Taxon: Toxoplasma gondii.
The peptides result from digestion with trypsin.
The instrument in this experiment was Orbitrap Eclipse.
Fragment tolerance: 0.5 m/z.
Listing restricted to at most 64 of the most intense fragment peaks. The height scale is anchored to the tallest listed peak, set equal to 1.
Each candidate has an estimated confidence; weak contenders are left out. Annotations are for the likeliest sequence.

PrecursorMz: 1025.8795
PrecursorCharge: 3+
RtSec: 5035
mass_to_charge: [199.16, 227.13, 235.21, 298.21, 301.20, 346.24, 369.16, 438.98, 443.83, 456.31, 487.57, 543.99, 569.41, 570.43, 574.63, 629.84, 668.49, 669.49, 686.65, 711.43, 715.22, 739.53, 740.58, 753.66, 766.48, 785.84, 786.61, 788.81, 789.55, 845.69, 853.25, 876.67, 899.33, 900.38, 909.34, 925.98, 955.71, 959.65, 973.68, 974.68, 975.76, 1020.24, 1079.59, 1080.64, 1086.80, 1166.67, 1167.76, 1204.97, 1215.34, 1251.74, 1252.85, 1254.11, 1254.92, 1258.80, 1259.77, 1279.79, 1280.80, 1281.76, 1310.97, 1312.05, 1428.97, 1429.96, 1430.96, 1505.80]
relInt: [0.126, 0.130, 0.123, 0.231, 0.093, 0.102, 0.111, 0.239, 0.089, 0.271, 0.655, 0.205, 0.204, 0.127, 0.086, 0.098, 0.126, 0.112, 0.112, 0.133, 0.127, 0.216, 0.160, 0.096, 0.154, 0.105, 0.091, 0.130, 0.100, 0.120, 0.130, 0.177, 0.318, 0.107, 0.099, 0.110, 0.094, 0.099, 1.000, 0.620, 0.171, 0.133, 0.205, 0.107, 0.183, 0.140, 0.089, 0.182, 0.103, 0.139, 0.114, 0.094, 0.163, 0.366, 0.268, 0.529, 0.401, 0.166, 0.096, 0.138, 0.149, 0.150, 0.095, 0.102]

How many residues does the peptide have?
31 residues long.

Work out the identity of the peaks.
y4 (456.31) | y5 (569.41) | y6 (668.49) | y7 (739.53) | y8 (876.67) | y8²⁺ (438.98) | y9 (973.68) | y9²⁺ (487.57) | y10 (1086.80) | y10²⁺ (543.99) | y12 (1258.80) | y13²⁺ (686.65) | y14 (1428.97) | y14²⁺ (715.22) | y18²⁺ (899.33) | y27³⁺ (925.98) | b4 (301.20) | b8 (766.48) | b11 (1079.59) | b12 (1166.67) | b13 (1279.79) | b15 (1505.80) | b15²⁺ (753.66) | b18²⁺ (853.25) | b25²⁺ (1204.97) | b26²⁺ (1254.11) | b27²⁺ (1310.97) | a13 (1251.74) | y19²⁺ or y9-H2O (955.71) | prec-H2O³⁺ (1020.24) | y9 isotope (974.68) | b11 isotope (1080.64) | b12 isotope (1167.76) | y12 isotope (1259.77) | b13 isotope (1280.80) | y14 isotope (1429.96)

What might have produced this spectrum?
AAASPPRDPTDSLPEAAGLGDIPHAVLPLAR
P(correct): 99%